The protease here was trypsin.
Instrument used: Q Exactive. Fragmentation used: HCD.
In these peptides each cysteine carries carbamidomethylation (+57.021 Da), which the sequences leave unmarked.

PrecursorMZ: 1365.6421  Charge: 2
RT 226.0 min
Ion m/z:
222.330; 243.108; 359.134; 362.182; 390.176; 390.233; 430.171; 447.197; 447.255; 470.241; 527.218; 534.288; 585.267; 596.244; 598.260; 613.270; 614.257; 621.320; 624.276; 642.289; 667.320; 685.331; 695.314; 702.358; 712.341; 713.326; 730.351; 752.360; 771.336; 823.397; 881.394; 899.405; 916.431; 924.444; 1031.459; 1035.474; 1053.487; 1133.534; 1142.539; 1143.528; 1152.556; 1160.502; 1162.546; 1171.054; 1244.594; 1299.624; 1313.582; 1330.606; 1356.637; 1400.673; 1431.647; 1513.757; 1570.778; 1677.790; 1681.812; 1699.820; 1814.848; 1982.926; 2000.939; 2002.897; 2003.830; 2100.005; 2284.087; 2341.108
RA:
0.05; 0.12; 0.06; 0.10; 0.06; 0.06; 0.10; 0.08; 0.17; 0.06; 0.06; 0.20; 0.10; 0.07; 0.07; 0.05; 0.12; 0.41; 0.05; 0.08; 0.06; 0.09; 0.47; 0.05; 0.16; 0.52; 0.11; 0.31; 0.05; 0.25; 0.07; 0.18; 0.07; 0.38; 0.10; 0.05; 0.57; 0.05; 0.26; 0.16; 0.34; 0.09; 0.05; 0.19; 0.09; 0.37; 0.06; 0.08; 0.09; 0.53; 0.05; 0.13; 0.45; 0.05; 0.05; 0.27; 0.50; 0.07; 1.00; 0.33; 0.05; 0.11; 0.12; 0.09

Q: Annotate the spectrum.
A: b(3) = 243.108, a(4) = 362.182, b(4) = 390.176, y(4) = 390.233, b(5)-NH3 = 430.171, b(5) = 447.197, y(5) = 447.255, int PSVW = 470.241, y(6) = 534.288, int PSVWD = 585.267, b(7)-H2O = 613.270, b(7)-NH3 = 614.257, y(7) = 621.320, a(8) = 702.358, b(8)-H2O = 712.341, b(8)-NH3 = 713.326, b(8) = 730.351, y(8) = 752.360, y(9) = 823.397, b(9)-NH3 = 899.405, b(9) = 916.431, y(10) = 924.444, b(10) = 1031.459, y(11)-H2O = 1035.474, y(11) = 1053.487, y(22)-H2O++ = 1133.534, y(22)++ = 1142.539, y(12) = 1152.556, b(11) = 1160.502, y(23)-NH3++ = 1162.546, y(23)++ = 1171.054, y(24)++ = 1244.594, y(13) = 1299.624, b(13)-NH3 = 1313.582, b(13) = 1330.606, prec-H2O++ = 1356.637, y(14) = 1400.673, b(14) = 1431.647, y(15) = 1513.757, y(16) = 1570.778, b(16) = 1677.790, y(17)-H2O = 1681.812, y(17) = 1699.820, y(18) = 1814.848, y(19)-H2O = 1982.926, y(19) = 2000.939, y(20) = 2100.005, y(22) = 2284.087, y(23) = 2341.108

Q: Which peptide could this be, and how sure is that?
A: AGNFGPSVWDEGLTFVETAMSSGGSVK (99%)

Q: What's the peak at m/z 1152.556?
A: m/z 1152.556 is assigned as y(12), that is, the last 12 residues (VETAMSSGGSVK), charge 1+.

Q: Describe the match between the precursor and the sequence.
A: Expected m/z 1365.6394; deviation +2.0 ppm.

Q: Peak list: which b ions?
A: b3, b4, b5, b8, b9, b10, b11, b13, b14 and b16.